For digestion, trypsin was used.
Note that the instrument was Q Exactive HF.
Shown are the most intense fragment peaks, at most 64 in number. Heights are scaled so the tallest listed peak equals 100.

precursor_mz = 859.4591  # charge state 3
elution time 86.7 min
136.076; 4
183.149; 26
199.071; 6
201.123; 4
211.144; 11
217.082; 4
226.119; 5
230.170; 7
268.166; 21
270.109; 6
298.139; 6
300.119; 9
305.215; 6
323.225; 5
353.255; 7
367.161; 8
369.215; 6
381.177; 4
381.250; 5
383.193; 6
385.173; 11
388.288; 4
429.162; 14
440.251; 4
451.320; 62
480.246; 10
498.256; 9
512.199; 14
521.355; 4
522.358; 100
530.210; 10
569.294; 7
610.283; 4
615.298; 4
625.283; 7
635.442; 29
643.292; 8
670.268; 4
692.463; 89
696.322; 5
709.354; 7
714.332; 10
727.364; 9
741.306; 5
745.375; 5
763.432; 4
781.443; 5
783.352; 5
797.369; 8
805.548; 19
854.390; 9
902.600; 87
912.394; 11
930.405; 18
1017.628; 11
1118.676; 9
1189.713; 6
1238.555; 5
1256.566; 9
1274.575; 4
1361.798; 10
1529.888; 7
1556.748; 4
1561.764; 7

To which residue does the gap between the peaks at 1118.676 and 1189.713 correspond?
Here the gap is 71.037, a match for alanine (A) with its residue mass of 71.037.

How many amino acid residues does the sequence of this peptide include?
It contains 23 residues.

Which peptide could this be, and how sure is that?
ESVSLAGTPSDETLATDPLGLAK(tmtpro)
Posterior probability: 0.99
Could also be: none in contention

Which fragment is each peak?
y1 = 451.320 | y2 = 522.358 | y3 = 635.442 | y4 = 692.463 | y5 = 805.548 | y6 = 902.600 | y7 = 1017.628 | y8 = 1118.676 | y9 = 1189.713 | b2 = 217.082 | b8 = 745.375 | b13 = 1274.575 | b2-18 = 199.071 | b3-18 = 298.139 | b4-18 = 385.173 | b5-18 = 498.256 | b6-18 = 569.294 | b8-18 = 727.364 | b13-18 = 1256.566 | int. PL-28 = 183.149 | int. SL = 201.123 | int. PL = 211.144 | int. PLG = 268.166 | int. PSD = 300.119 | int. PLGL = 381.250 | int. DPLG = 383.193 | int. PSDE = 429.162 | int. PSDET = 530.210 | int. PSDETL = 643.292 | cleaved tag = 305.215

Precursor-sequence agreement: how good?
The mass error is +0.1 ppm, as the calculated m/z is 859.4591.

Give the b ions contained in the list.
b2, b8 and b13.